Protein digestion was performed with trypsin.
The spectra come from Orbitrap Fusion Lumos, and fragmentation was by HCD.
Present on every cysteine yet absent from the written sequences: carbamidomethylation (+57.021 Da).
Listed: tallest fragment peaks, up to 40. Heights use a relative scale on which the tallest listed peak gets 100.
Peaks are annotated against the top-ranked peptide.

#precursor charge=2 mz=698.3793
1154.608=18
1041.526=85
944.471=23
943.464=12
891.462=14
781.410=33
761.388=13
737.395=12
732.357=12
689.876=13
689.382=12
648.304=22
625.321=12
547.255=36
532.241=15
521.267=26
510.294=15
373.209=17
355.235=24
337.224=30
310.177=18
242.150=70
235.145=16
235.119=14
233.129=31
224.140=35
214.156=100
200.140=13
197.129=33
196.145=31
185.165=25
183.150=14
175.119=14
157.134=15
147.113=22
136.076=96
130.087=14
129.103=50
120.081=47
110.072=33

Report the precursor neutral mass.
(m/z − 1.00728) × 2 = 1394.744 Da.

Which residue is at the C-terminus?
Lysine, symbol K.

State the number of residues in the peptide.
It contains 12 residues.

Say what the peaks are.
129.103 = y1-H2O, 130.087 = y1-NH3, 136.076 = imm. Y, 147.113 = y1, 214.156 = a2, 224.140 = b2-H2O, 242.150 = b2, 310.177 = y2, 337.224 = b3-H2O, 355.235 = b3, 510.294 = y4, 521.267 = y9²⁺, 532.241 = int(PYGVD), 625.321 = y5, 689.382 = prec-H2O²⁺, 781.410 = y7, 944.471 = y8, 1041.526 = y9, 1154.608 = y10

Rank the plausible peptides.
QILPYGVDTVYK (very strong, 99%)

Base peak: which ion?
m/z 214.156 is identified as a2, representing the first 2 residues (QI), charge 1+, minus CO.

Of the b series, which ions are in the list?
b2 and b3.

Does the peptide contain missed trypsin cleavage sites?
Zero missed sites.